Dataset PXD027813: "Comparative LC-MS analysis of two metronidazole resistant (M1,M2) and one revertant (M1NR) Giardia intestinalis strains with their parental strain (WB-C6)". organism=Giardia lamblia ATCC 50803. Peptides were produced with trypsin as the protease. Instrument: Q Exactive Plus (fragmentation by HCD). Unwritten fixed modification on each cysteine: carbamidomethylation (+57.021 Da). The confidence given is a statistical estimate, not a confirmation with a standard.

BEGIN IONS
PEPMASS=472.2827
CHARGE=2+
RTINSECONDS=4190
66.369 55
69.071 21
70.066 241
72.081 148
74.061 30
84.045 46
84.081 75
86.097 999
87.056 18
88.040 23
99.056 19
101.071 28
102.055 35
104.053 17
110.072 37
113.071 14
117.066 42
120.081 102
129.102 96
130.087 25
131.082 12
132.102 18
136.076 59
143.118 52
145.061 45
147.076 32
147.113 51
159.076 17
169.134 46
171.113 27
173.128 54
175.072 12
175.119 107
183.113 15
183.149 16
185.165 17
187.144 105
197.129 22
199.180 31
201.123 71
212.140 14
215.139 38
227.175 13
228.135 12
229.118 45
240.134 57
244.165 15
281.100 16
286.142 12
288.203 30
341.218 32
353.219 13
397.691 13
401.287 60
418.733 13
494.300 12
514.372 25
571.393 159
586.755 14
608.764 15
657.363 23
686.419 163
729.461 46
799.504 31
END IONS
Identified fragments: y1 (175.12), y2 (288.20), y3 (401.29), y4 (514.37), y5 (571.39), y6 (686.42), y7 (799.50), b2 (145.06), b3-H2O (240.13), a2 (117.07), int(GL-CO) (143.12), int(GL) (171.11), int(SL-CO) (173.13), int(SL-H2O) (183.11), int(LI-CO) (199.18), int(SL) (201.12), int(LI) (227.18), int(LD) (229.12), int(LDG) (286.14), imm(L/I) (86.10), imm(D) (88.04)
Sequence: GSLDGLILR 99%
Modified residues: none; Chemical formula: C41H74N12O13; Theoretical neutral mass: 942.5498 Da; Species: Giardia intestinalis